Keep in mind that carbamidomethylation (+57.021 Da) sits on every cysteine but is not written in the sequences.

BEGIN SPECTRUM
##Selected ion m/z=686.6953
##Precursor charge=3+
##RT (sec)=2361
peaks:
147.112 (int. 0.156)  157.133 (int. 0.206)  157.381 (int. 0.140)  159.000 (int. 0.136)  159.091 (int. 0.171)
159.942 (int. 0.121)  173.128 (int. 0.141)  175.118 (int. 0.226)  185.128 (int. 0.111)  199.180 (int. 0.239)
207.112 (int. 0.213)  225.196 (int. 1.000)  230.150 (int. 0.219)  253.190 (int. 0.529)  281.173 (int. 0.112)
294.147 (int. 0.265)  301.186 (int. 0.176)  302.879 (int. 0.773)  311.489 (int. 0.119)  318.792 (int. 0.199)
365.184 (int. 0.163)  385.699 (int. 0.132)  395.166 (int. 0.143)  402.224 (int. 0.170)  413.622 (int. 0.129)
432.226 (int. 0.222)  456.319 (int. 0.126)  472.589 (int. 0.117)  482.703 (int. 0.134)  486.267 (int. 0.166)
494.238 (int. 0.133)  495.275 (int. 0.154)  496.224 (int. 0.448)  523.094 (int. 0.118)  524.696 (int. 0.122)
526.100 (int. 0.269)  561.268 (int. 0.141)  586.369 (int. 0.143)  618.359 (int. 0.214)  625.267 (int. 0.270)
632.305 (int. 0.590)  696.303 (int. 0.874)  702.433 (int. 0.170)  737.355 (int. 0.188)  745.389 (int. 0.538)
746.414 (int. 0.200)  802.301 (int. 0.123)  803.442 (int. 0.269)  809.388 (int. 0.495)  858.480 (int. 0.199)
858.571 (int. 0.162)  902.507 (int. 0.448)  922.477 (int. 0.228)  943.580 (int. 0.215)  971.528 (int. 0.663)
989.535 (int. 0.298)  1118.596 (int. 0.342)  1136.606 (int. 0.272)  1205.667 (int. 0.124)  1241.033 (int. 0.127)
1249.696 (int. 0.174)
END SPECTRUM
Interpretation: [+26.0157]-LLVEHQGVSFLLAEMAM[+15.9949]K
Confidence in the match: 80%
Measured neutral mass: 2057.064 Da
Annotation: 147.112 [y1]; 294.147 [y2]; 365.184 [y3]; 496.224 [y4]; 625.267 [y5]; 696.303 [y6]; 809.388 [y7]; 922.477 [y8]; 253.190 [b2]; 618.359 [b5]; 746.414 [b6]; 803.442 [b7]; 402.224 [b7 2+]; 902.507 [b8]; 989.535 [b9]; 495.275 [b9 2+]; 1136.606 [b10]; 1249.696 [b11]; 230.150 [y2-CH4SO]; 301.186 [y3-CH4SO]; 432.226 [y4-CH4SO]; 561.268 [y5-CH4SO]; 632.305 [y6-CH4SO]; 745.389 [y7-CH4SO]; 971.528 [b9-H2O]; 486.267 [b9-H2O 2+]; 1118.596 [b10-H2O]; 225.196 [a2]; 157.133 [int(LA-CO)]; 185.128 [int(LA)]; 395.166 [int(EHQ)]; 494.238 [int(VEHQ)]

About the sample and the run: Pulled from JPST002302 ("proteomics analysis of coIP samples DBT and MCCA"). Taxon: Mus musculus. Recorded for this sample: genotype: wild type; treatment: IgG control pull-down. Digestion was done with trypsin. Data were collected with HCD fragmentation on Q Exactive.